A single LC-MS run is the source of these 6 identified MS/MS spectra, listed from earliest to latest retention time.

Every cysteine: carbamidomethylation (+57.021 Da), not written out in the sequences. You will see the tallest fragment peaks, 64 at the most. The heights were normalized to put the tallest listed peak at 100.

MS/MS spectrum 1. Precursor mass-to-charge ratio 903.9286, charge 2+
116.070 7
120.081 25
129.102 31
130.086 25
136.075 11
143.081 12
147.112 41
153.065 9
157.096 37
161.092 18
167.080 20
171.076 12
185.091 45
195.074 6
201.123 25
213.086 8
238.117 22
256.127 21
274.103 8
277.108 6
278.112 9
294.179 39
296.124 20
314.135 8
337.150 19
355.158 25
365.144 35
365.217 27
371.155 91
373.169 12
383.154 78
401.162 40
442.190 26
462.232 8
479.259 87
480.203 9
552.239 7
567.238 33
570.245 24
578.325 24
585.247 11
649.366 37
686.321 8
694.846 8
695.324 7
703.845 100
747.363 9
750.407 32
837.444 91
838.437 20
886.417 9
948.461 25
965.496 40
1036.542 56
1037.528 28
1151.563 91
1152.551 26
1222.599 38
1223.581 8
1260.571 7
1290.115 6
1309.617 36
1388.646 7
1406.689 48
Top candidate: [Gln->pyro-Glu]-QTTSPSADAQSTAVNAFK
Confidence: confident, 99%
Next best: nothing close
Order taken from the database: Q1-T2
Identified fragments: 147.112 y1 | 294.179 y2 | 365.217 y3 | 479.259 y4 | 578.325 y5 | 649.366 y6 | 750.407 y7 | 837.444 y8 | 965.496 y9 | 1036.542 y10 | 1151.563 y11 | 1222.599 y12 | 1309.617 y13 | 1406.689 y14 | 703.845 y14^2 | 747.363 y15^2 | 213.086 b2 | 314.135 b3 | 401.162 b4 | 585.247 b6 | 129.102 y1-18 | 130.086 y1-17 | 462.232 y4-17 | 948.461 y9-17 | 1388.646 y14-18 | 694.846 y14-18^2 | 695.324 y14-17^2 | 195.074 b2-18 | 296.124 b3-18 | 383.154 b4-18 | 480.203 b5-18 | 567.238 b6-18 | 185.091 a2 | 373.169 a4 | 238.117 int. PSA-18 | 256.127 int. PSA | 274.103 int. SAD | 371.155 int. PSAD | 442.190 int. PSADA | 570.245 int. PSADAQ | 120.081 immonium F

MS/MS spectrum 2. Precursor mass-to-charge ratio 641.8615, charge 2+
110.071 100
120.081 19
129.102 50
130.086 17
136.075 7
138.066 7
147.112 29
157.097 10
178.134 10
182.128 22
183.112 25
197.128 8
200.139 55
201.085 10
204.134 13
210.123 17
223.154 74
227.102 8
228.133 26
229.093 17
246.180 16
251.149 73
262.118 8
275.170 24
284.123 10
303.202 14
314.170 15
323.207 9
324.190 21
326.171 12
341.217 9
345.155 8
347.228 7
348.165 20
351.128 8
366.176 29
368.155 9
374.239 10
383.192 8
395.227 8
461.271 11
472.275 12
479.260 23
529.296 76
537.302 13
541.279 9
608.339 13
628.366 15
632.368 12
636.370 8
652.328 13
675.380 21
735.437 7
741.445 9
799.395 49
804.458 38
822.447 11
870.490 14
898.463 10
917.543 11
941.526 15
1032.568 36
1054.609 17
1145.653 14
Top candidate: HLDLPVFNTVK
Confidence: confident, 99%
Next best: nothing close
Order taken from the database: P5-V6
Identified fragments: 147.112 y1 | 246.180 y2 | 347.228 y3 | 461.271 y4 | 608.339 y5 | 804.458 y7 | 917.543 y8 | 1032.568 y9 | 1145.653 y10 | 251.149 b2 | 366.176 b3 | 479.260 b4 | 675.380 b6 | 822.447 b7 | 129.102 y1-18 | 130.086 y1-17 | 348.165 b3-18 | 223.154 a2 | 197.128 int. PV | 262.118 int. FN | 326.171 int. DLP | 110.071 immonium H | 120.081 immonium F

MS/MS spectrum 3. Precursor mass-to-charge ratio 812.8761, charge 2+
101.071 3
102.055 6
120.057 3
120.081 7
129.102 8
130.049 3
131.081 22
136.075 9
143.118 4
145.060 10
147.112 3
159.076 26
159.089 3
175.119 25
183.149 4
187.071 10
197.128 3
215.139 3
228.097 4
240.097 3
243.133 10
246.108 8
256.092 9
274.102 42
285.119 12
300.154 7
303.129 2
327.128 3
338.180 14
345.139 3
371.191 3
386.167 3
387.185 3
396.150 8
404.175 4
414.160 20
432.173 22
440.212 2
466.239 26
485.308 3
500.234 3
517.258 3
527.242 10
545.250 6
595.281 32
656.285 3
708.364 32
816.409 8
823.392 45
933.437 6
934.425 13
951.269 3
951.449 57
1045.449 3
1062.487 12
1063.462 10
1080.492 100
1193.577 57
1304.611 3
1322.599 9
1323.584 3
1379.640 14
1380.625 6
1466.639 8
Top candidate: SASGEIEQDIEQYR
Confidence: confident, 99%
Next best: nothing close
Order taken from the database: S1-A2
Identified fragments: 175.119 y1 | 338.180 y2 | 466.239 y3 | 595.281 y4 | 708.364 y5 | 823.392 y6 | 951.449 y7 | 1080.492 y8 | 1193.577 y9 | 1379.640 y11 | 159.076 b2 | 246.108 b3 | 303.129 b4 | 432.173 b5 | 545.250 b6 | 933.437 y7-18 | 934.425 y7-17 | 1062.487 y8-18 | 1063.462 y8-17 | 1304.611 y10-18 | 228.097 b3-18 | 285.119 b4-18 | 414.160 b5-18 | 527.242 b6-18 | 656.285 b7-18 | 131.081 a2 | 404.175 a5 | 517.258 a6 | 145.060 int. SG | 187.071 int. GE | 215.139 int. EI-28 | 243.133 int. EI | 256.092 int. SGE-18 | 274.102 int. SGE | 300.154 int. GEI | 345.139 int. ASGE | 371.191 int. IEQ | 387.185 int. SGEI | 500.234 int. EIEQ | 101.071 immonium Q | 102.055 immonium E | 136.075 immonium Y

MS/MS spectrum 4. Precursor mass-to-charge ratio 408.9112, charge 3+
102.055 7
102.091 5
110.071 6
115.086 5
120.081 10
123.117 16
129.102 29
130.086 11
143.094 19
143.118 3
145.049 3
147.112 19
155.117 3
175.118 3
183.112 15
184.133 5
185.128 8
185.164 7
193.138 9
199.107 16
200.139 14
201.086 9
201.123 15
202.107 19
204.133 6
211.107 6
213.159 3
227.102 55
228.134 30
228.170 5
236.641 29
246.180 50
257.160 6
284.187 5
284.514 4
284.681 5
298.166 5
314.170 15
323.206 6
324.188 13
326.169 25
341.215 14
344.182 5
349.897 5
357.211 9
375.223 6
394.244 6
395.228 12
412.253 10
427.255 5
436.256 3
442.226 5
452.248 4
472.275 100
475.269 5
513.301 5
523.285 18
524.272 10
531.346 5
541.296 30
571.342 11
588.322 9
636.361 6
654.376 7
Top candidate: QVLAEIVPEVK
Confidence: confident, 99%
Next best: nothing close
Order taken from the database: Q1-V2
Identified fragments: 147.112 y1 | 246.180 y2 | 375.223 y3 | 472.275 y4 | 236.641 y4^2 | 571.342 y5 | 228.134 b2 | 341.215 b3 | 412.253 b4 | 541.296 b5 | 654.376 b6 | 129.102 y1-18 | 130.086 y1-17 | 228.170 y2-18 | 357.211 y3-18 | 211.107 b2-17 | 323.206 b3-18 | 324.188 b3-17 | 394.244 b4-18 | 395.228 b4-17 | 523.285 b5-18 | 524.272 b5-17 | 200.139 a2 | 513.301 a5 | 185.128 int. LA | 185.164 int. VL-28 | 199.107 int. PE-28 | 201.086 int. AE | 213.159 int. VL | 227.102 int. PE | 314.170 int. LAE | 326.169 int. VPE | 427.255 int. LAEI | 102.055 immonium E

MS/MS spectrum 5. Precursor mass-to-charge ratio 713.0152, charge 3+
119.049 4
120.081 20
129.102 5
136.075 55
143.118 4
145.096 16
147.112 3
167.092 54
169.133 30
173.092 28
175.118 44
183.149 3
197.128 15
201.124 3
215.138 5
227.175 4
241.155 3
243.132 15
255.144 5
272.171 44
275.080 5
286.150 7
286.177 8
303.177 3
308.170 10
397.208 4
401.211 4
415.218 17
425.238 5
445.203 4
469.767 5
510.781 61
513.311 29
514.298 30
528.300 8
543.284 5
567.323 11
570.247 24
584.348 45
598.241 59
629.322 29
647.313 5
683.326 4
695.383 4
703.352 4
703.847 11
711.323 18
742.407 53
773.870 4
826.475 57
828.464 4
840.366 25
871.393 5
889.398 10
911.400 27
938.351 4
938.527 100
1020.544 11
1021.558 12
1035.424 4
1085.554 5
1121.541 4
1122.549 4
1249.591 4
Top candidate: TAIEICNSYM[Oxidation]PVLDIEPR
Confidence: confident, 99%
Next best: nothing close
Order taken from the database: T1-A2, C6-S8, P11-V12
Identified fragments: 175.118 y1 | 272.171 y2 | 401.211 y3 | 514.298 y4 | 629.322 y5 | 742.407 y6 | 938.527 y8 | 469.767 y8^2 | 1085.554 y9 | 543.284 y9^2 | 173.092 b2 | 286.177 b3 | 415.218 b4 | 528.300 b5 | 889.398 b8 | 255.144 y2-17 | 1021.558 y9-64 | 397.208 b4-18 | 871.393 b8-18 | 145.096 a2 | 169.133 int. PV-28 | 197.128 int. PV | 215.138 int. IE-28 | 243.132 int. IE | 275.080 int. CN | 425.238 int. PVLD | 136.075 immonium Y

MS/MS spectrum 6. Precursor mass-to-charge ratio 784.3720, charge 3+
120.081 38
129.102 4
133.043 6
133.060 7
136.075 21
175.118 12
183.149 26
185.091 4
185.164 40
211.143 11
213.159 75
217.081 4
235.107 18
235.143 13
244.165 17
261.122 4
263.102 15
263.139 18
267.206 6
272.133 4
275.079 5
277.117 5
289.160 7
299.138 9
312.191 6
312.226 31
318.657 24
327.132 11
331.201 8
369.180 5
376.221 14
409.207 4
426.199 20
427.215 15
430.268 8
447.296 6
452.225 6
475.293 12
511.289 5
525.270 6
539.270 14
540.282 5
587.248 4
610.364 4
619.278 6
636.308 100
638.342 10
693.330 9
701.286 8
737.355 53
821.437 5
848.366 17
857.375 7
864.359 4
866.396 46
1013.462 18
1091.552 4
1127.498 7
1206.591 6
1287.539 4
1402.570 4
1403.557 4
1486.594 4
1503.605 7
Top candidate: VLVYYPITDCNFETPSYNR
Confidence: confident, 99%
Next best: nothing close
Order taken from the database: V1-L2, P6-I7, P15-S16
Identified fragments: 175.118 y1 | 289.160 y2 | 452.225 y3 | 636.308 y5 | 318.657 y5^2 | 737.355 y6 | 369.180 y6^2 | 866.396 y7 | 1013.462 y8 | 1127.498 y9 | 1287.539 y10 | 1402.570 y11 | 1503.605 y12 | 857.375 y14^2 | 213.159 b2 | 312.226 b3 | 475.293 b4 | 638.342 b5 | 272.133 y2-17 | 619.278 y5-17 | 1486.594 y12-17 | 848.366 y14-18^2 | 1206.591 b10-18 | 185.164 a2 | 447.296 a4 | 183.149 int. PI-28 | 185.091 int. PS | 211.143 int. PI | 217.081 int. TD | 235.143 int. VY-28 | 261.122 int. YP | 263.139 int. VY | 275.079 int. CN | 277.117 int. FE | 299.138 int. YY-28 | 312.191 int. PIT | 327.132 int. YY | 376.221 int. LVY | 426.199 int. VYY | 427.215 int. PITD | 587.248 int. PITDC | 701.286 int. PITDCN | 120.081 immonium F | 133.043 immonium C(cam) | 136.075 immonium Y

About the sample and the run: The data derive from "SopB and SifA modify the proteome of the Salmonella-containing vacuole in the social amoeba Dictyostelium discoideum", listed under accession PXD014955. Species in the dataset: Dictyostelium discoideum and Salmonella enterica subsp. enterica serovar Typhimurium str. 14028S. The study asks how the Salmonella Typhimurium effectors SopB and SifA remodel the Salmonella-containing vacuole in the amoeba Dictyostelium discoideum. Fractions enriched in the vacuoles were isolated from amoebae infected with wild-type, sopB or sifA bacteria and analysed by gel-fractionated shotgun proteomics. Recorded for this sample: fraction: gel slice 7. The digesting enzyme was trypsin. Fragment spectra were generated by HCD and measured on Q Exactive.